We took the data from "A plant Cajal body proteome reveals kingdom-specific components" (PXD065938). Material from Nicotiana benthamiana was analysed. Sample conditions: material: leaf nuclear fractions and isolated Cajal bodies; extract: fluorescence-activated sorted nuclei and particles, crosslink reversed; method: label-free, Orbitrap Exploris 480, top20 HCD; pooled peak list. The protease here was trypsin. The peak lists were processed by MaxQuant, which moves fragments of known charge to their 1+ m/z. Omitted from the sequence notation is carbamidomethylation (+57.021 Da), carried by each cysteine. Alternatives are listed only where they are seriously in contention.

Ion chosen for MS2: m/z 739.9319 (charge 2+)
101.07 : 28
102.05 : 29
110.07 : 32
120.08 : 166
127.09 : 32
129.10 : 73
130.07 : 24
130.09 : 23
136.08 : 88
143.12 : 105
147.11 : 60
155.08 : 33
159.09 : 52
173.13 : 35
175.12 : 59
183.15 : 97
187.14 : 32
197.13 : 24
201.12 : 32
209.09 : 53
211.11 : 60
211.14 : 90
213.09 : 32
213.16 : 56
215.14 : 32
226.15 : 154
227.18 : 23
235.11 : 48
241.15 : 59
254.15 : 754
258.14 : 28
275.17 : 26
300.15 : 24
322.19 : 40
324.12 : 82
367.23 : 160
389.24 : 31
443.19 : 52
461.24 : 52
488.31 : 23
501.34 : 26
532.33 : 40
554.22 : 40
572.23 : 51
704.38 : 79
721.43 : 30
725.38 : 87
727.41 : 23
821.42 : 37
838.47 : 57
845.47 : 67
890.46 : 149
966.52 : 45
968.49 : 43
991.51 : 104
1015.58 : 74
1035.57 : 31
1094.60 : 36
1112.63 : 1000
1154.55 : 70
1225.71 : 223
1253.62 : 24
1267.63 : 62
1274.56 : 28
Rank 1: (+26.02)-VQLPGLSQELLQK
Conf.: good
Precursor mass error: -0.8 ppm
Bond coverage: 8 of 12
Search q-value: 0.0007
Observed mass: 1477.849 Da
Assigned peaks:
147.11  y1
275.17  y2
501.34  y4
845.47  y7
1015.58  y9
1112.63  y10
1225.71  y11
254.15  b2
367.23  b3
721.43  b7
129.10  y1-H2O
130.09  y1-NH3
258.14  y2-NH3
226.15  a2
127.09  internal PG-CO
155.08  internal PG
173.13  internal LS-CO
183.15  internal LP-CO
201.12  internal LS
211.14  internal LP
227.18  internal LL
101.07  imm Q
102.05  imm E